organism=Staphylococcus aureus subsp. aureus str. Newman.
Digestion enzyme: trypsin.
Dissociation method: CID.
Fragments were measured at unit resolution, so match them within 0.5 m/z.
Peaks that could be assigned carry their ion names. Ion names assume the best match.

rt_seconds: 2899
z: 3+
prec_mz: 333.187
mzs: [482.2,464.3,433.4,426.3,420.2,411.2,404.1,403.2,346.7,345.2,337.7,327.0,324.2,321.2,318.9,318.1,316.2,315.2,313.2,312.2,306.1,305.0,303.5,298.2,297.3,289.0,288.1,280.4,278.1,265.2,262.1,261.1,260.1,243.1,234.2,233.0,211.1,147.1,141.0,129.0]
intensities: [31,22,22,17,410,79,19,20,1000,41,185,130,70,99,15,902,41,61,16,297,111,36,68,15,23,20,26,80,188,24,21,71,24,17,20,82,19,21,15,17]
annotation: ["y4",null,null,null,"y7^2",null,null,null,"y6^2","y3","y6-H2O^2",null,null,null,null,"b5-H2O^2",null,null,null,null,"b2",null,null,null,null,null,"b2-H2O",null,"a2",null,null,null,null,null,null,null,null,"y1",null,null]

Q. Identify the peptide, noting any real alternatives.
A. (cam)-TFPLHTPK [0.90]

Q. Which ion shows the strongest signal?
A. Peak m/z 346.7 -> y6^2: the last 6 residues (PLHTPK), charge 2+.

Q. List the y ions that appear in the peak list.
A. y1, y3, y4, y6 and y7.

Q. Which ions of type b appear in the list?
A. b2.

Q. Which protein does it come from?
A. Large ribosomal subunit protein bL19 (rplS, A6QGE1), residues 75 to 82.